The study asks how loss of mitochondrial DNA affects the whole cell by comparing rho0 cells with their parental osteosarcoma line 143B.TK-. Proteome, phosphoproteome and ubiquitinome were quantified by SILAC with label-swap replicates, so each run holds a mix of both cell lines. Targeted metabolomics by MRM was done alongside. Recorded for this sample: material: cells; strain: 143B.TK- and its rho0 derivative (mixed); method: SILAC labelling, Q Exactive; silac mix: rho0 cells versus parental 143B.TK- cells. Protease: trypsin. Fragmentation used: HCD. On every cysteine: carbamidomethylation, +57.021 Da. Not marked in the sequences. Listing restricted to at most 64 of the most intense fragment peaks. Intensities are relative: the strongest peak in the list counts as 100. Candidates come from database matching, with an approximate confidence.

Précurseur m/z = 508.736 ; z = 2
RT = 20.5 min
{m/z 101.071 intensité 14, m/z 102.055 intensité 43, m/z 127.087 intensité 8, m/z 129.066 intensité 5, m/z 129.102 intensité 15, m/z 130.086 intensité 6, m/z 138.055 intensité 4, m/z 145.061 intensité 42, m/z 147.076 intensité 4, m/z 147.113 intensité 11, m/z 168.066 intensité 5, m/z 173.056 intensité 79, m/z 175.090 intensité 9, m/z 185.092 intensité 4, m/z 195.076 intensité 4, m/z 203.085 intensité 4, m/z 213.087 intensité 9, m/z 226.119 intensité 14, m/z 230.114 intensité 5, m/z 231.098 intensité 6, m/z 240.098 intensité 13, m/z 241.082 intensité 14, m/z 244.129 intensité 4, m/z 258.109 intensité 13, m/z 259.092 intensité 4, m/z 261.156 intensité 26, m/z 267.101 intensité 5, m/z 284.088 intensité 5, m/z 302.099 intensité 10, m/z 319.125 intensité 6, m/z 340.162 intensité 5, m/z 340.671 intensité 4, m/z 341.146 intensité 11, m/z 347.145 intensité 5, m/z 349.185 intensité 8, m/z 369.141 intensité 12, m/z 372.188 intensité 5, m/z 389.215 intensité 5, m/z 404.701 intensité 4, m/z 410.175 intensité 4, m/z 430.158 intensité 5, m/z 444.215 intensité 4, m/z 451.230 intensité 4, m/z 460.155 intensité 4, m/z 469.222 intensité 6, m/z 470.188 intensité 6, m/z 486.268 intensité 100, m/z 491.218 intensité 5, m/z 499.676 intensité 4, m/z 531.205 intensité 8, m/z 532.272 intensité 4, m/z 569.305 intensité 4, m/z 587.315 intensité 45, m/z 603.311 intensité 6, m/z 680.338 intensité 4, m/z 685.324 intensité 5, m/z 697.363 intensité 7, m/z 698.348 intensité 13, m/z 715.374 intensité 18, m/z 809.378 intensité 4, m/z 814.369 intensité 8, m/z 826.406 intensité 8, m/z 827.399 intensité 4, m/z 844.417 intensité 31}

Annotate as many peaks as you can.
y(1) +K = 147.11, y(2) +N = 261.16, y(3) +Q = 389.22, y(4) +P = 486.27, y(5) +T = 587.32, y(6) +Q = 715.37, y(7) +E = 844.42, b(1) +[Carbamyl]-E = 173.06, b(2) +E = 302.10, b(3) +Q = 430.16, b(4) +T = 531.21, y(1)-H2O = 129.10, y(1)-NH3 = 130.09, y(2)-NH3 = 244.13, y(3)-NH3 = 372.19, y(5)-H2O = 569.31, y(6)-H2O = 697.36, y(6)-NH3 = 698.35, y(6)-H2O(2+) = 349.19, y(7)-H2O = 826.41, b(2)-H2O = 284.09, a(1) = 145.06, internal-PQ = 226.12, internal-QT = 230.11, internal-EQ-H2O = 240.10, internal-EQ = 258.11, internal-PQN = 340.16, Imm-Q = 101.07, Imm-E = 102.06

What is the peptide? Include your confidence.
[Carbamyl]-EEQTPQNK
Certainty: high, 99%

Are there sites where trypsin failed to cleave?
None.

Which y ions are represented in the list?
y1, y2, y3, y4, y5, y6 and y7.

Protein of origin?
L-lactate dehydrogenase A chain (LDHA, P00338), residues 15 to 22.

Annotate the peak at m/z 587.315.
Identity of m/z 587.315: y(5) - the last 5 residues (TPQNK), charge 1+.